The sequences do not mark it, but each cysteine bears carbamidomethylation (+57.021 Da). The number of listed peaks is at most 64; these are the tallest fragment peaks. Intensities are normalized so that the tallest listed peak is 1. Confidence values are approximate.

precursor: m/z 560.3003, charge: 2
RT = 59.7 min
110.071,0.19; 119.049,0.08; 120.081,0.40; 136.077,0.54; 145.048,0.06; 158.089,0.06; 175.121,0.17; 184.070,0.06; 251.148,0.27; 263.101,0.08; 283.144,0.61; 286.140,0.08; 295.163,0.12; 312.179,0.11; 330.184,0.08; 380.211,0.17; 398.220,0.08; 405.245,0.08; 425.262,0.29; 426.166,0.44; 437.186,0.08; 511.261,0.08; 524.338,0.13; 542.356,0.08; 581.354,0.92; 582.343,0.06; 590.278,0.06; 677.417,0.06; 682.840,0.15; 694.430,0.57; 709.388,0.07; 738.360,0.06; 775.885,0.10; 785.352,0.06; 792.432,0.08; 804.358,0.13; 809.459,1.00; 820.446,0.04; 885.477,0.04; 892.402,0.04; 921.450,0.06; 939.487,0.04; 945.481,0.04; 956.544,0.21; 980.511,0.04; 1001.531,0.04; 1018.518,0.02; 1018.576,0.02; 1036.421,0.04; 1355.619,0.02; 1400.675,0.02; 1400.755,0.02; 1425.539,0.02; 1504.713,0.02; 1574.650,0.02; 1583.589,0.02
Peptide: YFDLGVLHR
Confidence in the match: almost certain, 99%
Elemental formula: C53H78N14O13; Precursor mass error: -1.1 ppm; Intensity explained: 75%
Identified fragments: 175.121 -> y(1) +R; 312.179 -> y(2) +H; 425.262 -> y(3) +L; 524.338 -> y(4) +V; 581.354 -> y(5) +G; 694.430 -> y(6) +L; 809.459 -> y(7) +D; 956.544 -> y(8) +F; 426.166 -> b(3) +YFD; 945.481 -> b(8); 158.089 -> y(1)-NH3; 677.417 -> y(6)-NH3; 792.432 -> y(7)-NH3; 939.487 -> y(8)-NH3; 283.144 -> a(2); 251.148 -> LH internal; 263.101 -> FD internal; 286.140 -> DLG internal; 110.071 -> H immonium; 120.081 -> F immonium; 136.077 -> Y immonium

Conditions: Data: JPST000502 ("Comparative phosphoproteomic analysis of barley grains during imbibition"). The sample: organism: Hordeum vulgare; strain: Golden Promise; material: embryo; extract: phosphopeptide enrichment (HAMMOC, titania). Cleaved with trypsin. MS/MS acquired on TripleTOF 5600.